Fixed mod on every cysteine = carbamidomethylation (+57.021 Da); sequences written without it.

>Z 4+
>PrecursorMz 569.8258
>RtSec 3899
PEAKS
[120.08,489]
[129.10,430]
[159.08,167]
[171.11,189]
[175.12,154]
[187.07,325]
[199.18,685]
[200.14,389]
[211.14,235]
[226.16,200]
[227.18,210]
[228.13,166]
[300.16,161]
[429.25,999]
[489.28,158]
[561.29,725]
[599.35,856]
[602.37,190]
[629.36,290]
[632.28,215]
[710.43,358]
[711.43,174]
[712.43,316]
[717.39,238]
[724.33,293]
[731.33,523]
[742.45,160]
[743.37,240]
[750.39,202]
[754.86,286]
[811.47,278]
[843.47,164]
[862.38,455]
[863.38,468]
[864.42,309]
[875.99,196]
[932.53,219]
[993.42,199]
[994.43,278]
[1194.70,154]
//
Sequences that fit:
#1 LLGELESDPKPLEIIEQKPK (0.90)
Mods: none
Molecular formula: C103H174N24O33
Precursor error: +2.9 ppm
Measured neutral mass: 2275.274 Da
Residues the ladder does not order: G3-E4, S7-D8, P9-K10, P11-I14, E16-K20
Assignments: 129.10 y1-H2O, 199.18 a2, 226.16 y2-H2O, 227.18 b2, 300.16 internal LGE, 629.36 y5, 710.43 y12++, 742.45 y6, 811.47 y14++, 875.99 y15++, 932.53 y16++, 1194.70 y10
Probably mixed in: KDCEVVMMIGLPGAGK/3 at m/z 568.96, with 429.25 y5, 599.35 y7, 632.28 b5, 712.43 y8, 843.47 y9, 862.38 b7, 993.42 b8

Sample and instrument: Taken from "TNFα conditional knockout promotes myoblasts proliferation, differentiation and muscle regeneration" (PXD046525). Organism of origin: Mus musculus. Conditions of this sample: material: primary myoblasts; genotype: floxed control (Tnf flox); time: 2 days differentiation; extract: nuclear protein fraction. The digesting enzyme was trypsin. Acquisition: HCD on Orbitrap Exploris 480.